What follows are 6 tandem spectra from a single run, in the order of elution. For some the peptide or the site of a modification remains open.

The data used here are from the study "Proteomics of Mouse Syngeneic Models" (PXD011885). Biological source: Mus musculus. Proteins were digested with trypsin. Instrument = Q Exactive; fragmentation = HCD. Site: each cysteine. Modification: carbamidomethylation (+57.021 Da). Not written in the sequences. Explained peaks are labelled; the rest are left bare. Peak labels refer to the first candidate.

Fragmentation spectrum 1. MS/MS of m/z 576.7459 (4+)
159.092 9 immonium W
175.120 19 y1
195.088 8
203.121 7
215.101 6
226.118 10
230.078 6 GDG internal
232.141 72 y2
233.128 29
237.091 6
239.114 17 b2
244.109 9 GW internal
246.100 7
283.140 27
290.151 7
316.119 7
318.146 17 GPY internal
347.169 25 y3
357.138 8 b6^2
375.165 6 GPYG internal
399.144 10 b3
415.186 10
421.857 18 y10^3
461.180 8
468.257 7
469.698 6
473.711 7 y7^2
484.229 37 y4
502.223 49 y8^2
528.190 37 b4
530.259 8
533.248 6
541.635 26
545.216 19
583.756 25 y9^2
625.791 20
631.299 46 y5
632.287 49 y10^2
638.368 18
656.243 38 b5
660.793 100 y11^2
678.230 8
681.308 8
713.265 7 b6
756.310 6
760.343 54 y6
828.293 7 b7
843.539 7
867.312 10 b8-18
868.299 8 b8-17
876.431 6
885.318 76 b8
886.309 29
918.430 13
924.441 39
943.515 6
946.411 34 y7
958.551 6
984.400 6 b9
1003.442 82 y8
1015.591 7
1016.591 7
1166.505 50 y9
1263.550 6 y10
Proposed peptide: HTCEQGDGVGPYGWEFHDGR
Probability correct: 99%

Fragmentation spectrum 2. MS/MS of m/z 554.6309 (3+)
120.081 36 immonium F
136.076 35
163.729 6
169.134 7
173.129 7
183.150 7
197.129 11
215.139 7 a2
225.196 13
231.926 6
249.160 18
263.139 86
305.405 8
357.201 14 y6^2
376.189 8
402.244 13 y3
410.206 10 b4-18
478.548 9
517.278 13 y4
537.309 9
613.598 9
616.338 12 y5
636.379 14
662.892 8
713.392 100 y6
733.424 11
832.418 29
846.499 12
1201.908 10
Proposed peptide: EIQGFFNIPVDNLR
Probability correct: 90%

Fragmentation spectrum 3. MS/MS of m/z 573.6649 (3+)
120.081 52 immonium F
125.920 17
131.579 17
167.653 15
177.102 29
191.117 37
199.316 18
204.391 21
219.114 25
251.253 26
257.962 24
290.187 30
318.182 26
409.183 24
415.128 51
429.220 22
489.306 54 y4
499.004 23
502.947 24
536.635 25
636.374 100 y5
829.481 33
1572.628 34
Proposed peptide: NLLNVESSLLFTQIK
Probability correct: 60%

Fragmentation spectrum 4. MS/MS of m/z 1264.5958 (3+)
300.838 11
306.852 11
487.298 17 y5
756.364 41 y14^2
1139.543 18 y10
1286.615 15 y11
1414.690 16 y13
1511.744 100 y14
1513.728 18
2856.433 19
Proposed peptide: IYEGQVEVNGGEYNVESIDGQPGAFTCYLDAGLAR
Probability correct: 60%

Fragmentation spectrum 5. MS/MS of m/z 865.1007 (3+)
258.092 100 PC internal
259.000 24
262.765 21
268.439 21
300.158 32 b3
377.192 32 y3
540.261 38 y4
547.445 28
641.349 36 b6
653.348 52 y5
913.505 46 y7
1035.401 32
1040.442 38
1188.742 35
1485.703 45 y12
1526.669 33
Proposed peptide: LEGELVPCPLAEENEFILYAMR
Probability correct: 90%

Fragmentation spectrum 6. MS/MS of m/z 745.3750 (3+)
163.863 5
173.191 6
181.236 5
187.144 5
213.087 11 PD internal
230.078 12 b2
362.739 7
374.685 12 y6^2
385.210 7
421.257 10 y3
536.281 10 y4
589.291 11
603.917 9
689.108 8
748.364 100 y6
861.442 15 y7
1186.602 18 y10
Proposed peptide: NDVFDSLGISPDLLPDDFVR
Probability correct: 90%